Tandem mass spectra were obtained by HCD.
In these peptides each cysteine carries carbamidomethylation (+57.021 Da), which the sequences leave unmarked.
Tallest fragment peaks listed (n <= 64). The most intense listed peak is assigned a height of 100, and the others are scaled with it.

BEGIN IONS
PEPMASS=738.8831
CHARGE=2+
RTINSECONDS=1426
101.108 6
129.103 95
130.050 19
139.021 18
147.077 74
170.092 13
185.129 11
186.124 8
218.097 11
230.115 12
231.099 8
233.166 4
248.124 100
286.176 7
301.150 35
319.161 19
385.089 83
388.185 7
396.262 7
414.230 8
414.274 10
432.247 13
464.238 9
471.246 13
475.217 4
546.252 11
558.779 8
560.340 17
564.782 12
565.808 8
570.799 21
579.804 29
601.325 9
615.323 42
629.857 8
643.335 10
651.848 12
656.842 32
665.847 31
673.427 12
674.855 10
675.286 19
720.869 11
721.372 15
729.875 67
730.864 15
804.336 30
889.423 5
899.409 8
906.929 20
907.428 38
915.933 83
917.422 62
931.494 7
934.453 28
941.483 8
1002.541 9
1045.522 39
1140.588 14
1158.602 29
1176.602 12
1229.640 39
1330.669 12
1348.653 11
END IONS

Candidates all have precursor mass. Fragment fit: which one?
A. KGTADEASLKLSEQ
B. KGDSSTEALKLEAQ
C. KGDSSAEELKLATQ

Best fit: C
The matched b and y ions number 6 for A, 12 for B and 23 for C.

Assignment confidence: confident
Fragment annotation: y1 = 147.077, y2 = 248.124, y3 = 319.161, y4 = 432.247, y5 = 560.340, y6 = 673.427, y9 = 1002.541, y11 = 1176.602, y13 = 1348.653, b2 = 186.124, b3 = 301.150, b4 = 388.185, b5 = 475.217, b6 = 546.252, b7 = 675.286, b8 = 804.336, b9 = 917.422, b10 = 1045.522, b11 = 1158.602, b11²⁺ = 579.804, b12 = 1229.640, b12²⁺ = 615.323, b13²⁺ = 665.847, y1-NH3 = 130.050, y2-H2O = 230.115, y2-NH3 = 231.099, y4-H2O = 414.230, b9-H2O = 899.409, b11-H2O = 1140.588, b11-H2O²⁺ = 570.799, b13-H2O²⁺ = 656.842, a1 = 101.108, a9 = 889.423, precursor-H2O²⁺ = 729.875, internal LA = 185.129, internal LAT = 286.176, internal KLAT = 414.274